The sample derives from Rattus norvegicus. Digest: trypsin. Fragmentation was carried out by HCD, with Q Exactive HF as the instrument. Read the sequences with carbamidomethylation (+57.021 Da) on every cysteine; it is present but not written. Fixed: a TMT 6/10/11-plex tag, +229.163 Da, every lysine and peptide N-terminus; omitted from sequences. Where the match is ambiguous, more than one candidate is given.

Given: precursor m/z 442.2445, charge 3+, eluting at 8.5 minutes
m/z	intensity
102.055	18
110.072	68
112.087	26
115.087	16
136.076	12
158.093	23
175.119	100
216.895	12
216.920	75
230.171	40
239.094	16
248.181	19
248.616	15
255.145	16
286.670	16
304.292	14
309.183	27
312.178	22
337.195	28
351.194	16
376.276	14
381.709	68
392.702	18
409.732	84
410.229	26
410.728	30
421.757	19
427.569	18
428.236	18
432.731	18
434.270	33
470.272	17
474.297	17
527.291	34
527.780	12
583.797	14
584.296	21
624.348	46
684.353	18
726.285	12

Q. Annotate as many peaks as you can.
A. 175.119 = y1, 470.272 = y4, 527.291 = y5, 624.348 = y6, 286.670 = b3^2, 351.194 = b4^2, 428.236 = b6^2, 158.093 = y1-17, 255.145 = y2-17, 684.353 = b4-17, 102.055 = immonium E, 112.087 = immonium R-17, 230.171 = cleaved tag

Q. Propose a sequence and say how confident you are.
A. EGREPGPTPR, probability 99%

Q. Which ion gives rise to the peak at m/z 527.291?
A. At m/z 527.291 the ion is y5, which denotes the last 5 residues (GPTPR), charge 1+.

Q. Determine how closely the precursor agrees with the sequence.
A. Error in ppm: +1.4 (calculated m/z 442.2439).

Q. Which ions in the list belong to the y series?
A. y1, y4, y5 and y6.

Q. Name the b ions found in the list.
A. b3, b4 and b6.